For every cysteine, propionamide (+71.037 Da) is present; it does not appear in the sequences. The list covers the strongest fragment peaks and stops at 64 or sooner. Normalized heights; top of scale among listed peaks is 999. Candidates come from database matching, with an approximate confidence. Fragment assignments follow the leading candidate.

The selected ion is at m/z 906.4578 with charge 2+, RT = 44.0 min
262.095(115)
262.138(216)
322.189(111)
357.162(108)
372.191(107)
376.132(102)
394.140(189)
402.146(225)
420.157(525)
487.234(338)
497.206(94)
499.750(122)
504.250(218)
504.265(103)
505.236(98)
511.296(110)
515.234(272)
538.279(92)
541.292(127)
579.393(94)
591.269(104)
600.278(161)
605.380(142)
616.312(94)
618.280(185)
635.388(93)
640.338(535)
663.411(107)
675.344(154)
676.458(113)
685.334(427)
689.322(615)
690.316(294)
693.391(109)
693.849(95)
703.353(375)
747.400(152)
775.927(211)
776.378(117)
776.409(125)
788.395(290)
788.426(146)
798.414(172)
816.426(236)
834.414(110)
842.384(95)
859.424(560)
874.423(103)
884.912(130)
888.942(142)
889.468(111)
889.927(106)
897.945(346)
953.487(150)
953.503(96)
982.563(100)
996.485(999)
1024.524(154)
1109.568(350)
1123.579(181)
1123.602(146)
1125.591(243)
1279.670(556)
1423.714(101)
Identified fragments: y2 +DK = 262.138, y4 +NQ = 504.250, y5 +N = 618.280, y6 +A = 689.322, y7 +V = 788.395, y8 +A = 859.424, y9 +H = 996.485, y10 +I = 1109.568, y12 +GL = 1279.670, y12++ = 640.338, y14++ +TI = 747.400, y15++ +G = 775.927, b4 = 420.157, b7 +IGL = 703.353, b8 +I = 816.426, b9 +H = 953.487, b10 +A = 1024.524, b11 +V = 1123.602, y3-H2O = 372.191, y5-H2O = 600.278, y8-NH3 = 842.384, b4-H2O = 402.146, b5-H2O = 515.234, b7-H2O = 685.334, b8-H2O = 798.414, precursor-NH3++ = 897.945, int(IHA) = 322.189
Best match: SCGTIGLIHAVANNQDK (prob. 0.99)
Modifications: only the fixed ones; Formula: C75H126N24O26S; Theoretical neutral mass: 1810.8996 Da; Error: +0.8 ppm; Intensity explained: 64%; Bond coverage: 12 of 16; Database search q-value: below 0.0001; Specificity: one end was not made by the enzyme; Order taken from the database: S1-C2, G6-L7, N14-Q15, D16-K17

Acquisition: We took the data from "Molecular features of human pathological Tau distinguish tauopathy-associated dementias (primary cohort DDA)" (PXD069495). The sample was prepared from Homo sapiens. Recorded for this sample: material: cerebral cortex; clinical group: chronic traumatic encephalopathy; extract: sarkosyl-insoluble fraction. Proteins were subjected to digestion with trypsin. The instrument was timsTOF Pro.